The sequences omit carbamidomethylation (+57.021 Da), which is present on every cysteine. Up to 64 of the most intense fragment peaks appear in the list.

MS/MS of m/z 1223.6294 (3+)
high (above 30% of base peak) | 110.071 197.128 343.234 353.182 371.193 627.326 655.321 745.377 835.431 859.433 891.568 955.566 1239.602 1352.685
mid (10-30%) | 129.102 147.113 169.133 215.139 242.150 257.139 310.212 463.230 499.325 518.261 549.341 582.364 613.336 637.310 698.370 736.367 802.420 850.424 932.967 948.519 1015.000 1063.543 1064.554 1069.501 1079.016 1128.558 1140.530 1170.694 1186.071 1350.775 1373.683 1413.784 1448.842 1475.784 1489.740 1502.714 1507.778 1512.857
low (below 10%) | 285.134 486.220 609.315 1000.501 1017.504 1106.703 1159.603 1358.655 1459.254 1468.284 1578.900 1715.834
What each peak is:
- 147.113: y1
- 343.234: y3
- 499.325: y5
- 955.566: y9
- 1170.694: y11
- 1413.784: y13
- 1512.857: y14
- 1459.254: y26(2+)
- 1507.778: y27(2+)
- 371.193: b3
- 518.261: b4
- 655.321: b5
- 1069.501: b9
- 1140.530: b10
- 1239.602: b11
- 1352.685: b12
- 1489.740: b13
- 745.377: b13(2+)
- 859.433: b15(2+)
- 932.967: b16(2+)
- 1079.016: b18(2+)
- 1128.558: b19(2+)
- 129.102: y1-H2O
- 582.364: y6-CH4SO
- 891.568: y9-CH4SO
- 1448.842: y14-CH4SO
- 1475.784: y27-CH4SO(2+)
- 353.182: b3-H2O
- 637.310: b5-H2O
- 736.367: b13-H2O(2+)
- 850.424: b15-H2O(2+)
- 215.139: a2
- 627.326: a5
- 169.133: int(VP-CO)
- 197.128: int(VP)
- 242.150: int(IQ)
- 257.139: int(FH-CO)
- 285.134: int(FH)
- 310.212: int(PIV)
- 486.220: int(PTTDA)
- 613.336: int(PIVM[+15.9949]GV)
- 110.071: imm(H)
Best match: EIQFHPTTDAVLHIDFYEVNESKPIVM[+15.9949]GVPVK (firm, 99%)
PTMs: oxidation on M27
Precursor error: +1.8 ppm
Intensity explained: 81%
Bond coverage: 18 of 31
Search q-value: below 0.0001
Protein's organism: Prevotella intermedia

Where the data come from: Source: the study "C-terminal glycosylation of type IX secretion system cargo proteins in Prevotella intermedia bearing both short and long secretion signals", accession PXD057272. The sample material stems from Prevotella intermedia ATCC 25611 = DSM 20706. Experimental condition: strain: ATCC 25611; medium: brain-heart infusion and tryptic soy broth with hemin, vitamin K and cysteine; time: 24 h growth. The proteins underwent trypsin digestion. Instrument used: Orbitrap Fusion Lumos.